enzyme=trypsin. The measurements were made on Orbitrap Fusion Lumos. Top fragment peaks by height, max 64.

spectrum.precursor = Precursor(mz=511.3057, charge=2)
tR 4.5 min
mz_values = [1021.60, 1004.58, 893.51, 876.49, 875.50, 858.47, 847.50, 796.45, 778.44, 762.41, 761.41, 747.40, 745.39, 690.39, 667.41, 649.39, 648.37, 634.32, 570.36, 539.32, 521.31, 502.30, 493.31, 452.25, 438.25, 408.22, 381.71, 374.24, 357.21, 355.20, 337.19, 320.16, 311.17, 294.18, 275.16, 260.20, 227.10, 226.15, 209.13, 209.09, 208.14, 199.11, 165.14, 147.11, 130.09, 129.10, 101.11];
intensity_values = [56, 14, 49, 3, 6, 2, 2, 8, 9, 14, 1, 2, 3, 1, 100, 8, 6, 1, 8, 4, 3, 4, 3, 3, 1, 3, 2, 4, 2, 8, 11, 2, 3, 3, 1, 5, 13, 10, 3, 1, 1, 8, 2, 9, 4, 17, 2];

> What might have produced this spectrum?
KPEPPVNLK - high, 99%

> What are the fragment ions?
a(1) 101.11 | y(1)-H2O 129.10 | y(1)-NH3 130.09 | y(1) 147.11 | PE-CO internal 199.11 | b(2)-H2O 208.14 | PE-H2O internal 209.09 | b(2)-NH3 209.13 | b(2) 226.15 | PE internal 227.10 | y(2) 260.20 | b(5)^2+ 275.16 | PPV internal 294.18 | PVN internal 311.17 | b(3)-H2O 337.19 | b(3) 355.20 | y(3)-NH3 357.21 | y(3) 374.24 | b(7)^2+ 381.71 | PPVN internal 408.22 | b(8)^2+ 438.25 | b(4) 452.25 | parent-H2O^2+ 502.30 | PPVNL internal 521.31 | y(5) 570.36 | PEPPVN internal 634.32 | b(6) 648.37 | y(6) 667.41 | b(7)-NH3 745.39 | b(7) 762.41 | y(7)-H2O 778.44 | y(7) 796.45 | a(8) 847.50 | b(8)-NH3 858.47 | b(8) 875.50 | y(8)-NH3 876.49 | y(8) 893.51 | parent 1021.60